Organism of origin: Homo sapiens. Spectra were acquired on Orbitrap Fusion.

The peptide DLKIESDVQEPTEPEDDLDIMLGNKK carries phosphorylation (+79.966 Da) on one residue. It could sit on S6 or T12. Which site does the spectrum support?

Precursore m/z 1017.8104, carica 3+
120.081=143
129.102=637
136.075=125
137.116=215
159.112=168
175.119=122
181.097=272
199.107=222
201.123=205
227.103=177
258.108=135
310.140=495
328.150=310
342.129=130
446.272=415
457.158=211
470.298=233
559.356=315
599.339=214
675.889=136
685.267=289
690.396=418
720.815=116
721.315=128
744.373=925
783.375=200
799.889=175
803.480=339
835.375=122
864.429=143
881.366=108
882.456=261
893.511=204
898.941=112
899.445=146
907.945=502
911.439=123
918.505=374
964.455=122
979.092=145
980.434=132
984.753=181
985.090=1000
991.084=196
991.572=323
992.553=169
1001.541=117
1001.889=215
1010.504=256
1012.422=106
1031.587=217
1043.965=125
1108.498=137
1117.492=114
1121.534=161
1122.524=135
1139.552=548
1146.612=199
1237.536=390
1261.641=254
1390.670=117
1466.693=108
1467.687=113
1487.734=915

The modification resides on S6; written in full, DLKIES[Phospho]DVQEPTEPEDDLDIMLGNKK. Modification at S6 explains y16++ at 907.945, b9+ at 1108.498 and b10+ at 1237.536; modification at T12 does not.

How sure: 99%
Peaks accounted for:
744.37,y13++
1487.73,y13+
129.10,y1-H2O+
1139.55,b10-H3PO4+
907.95,y16++
310.14,EPT-H2O internal
690.40,y6+
446.27,y4+
1237.54,b10+
918.51,y8+
803.48,y7+
559.36,y5+
328.15,EPT internal
685.27,PEDDLD internal
181.10,PT-H2O internal
882.46,b8-H3PO4+
1010.50,b9-H3PO4+
1261.64,y11+
470.30,b4+
199.11,PT internal
1031.59,y9+
599.34,b5+
457.16,PEDD internal
201.12,a2+
1146.61,y10+
227.10,EP internal
799.89,y14-H2O++
899.45,y16-H2O++ iso1
1108.50,b9+
258.11,QE internal
980.43,b8+
342.13,PED internal
1390.67,y12+
1467.69,b13-H3PO4+ iso1
898.94,y16-H2O++
881.37,b7+
1466.69,b13-H3PO4+